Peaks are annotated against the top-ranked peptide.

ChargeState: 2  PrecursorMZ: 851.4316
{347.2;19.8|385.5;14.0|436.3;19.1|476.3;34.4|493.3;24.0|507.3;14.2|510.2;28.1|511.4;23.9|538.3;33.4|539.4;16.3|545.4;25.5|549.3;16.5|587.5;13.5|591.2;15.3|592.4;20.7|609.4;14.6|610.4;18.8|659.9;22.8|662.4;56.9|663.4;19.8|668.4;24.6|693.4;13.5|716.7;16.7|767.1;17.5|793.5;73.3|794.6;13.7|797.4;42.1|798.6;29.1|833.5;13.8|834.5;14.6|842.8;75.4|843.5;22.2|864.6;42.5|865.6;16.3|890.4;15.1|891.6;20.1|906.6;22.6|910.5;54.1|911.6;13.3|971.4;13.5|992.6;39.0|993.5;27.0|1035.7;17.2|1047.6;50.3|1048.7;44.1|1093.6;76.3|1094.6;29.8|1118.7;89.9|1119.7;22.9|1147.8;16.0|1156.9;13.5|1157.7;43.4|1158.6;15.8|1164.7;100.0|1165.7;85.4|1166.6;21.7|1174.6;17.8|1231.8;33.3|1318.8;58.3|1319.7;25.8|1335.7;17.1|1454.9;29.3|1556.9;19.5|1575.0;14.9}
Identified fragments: 347.2 is y(3) +VTK; 476.3 is y(4) +E; 662.4 is y(6) +SV; 793.5 is y(7) +M; 864.6 is y(8) +A; 992.6 is y(9) +Q; 1093.6 is y(10) +T; 1164.7 is y(11) +A; 538.3 is b(5); 609.4 is b(6) +A; 1454.9 is b(14); 592.4 is b(6)-NH3; 693.4 is b(7)-NH3; 891.6 is b(9)-H2O; 510.2 is a(5); 842.8 is precursor-H2O 2+; 663.4 is y(6) iso1; 794.6 is y(7) iso1; 865.6 is y(8) iso1; 993.5 is y(9) iso1; 1094.6 is y(10) iso1; 1165.7 is y(11) iso1
Sequence: YGFGIATQAMSVEVTK 99%
Error: +2.5 ppm
Backbone bonds with an ion: 9 of 15
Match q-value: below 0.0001
Observed mass: 1700.849 Da
Residues the ladder does not order: Y1-I5, S11-V12, T15-K16

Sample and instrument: The sample was prepared from Cutibacterium granulosum DSM 20700. Digestion was done with trypsin. Run on Orbitrap Fusion Lumos, fragmented with CID. Fragment m/z values are accurate only to about 0.5.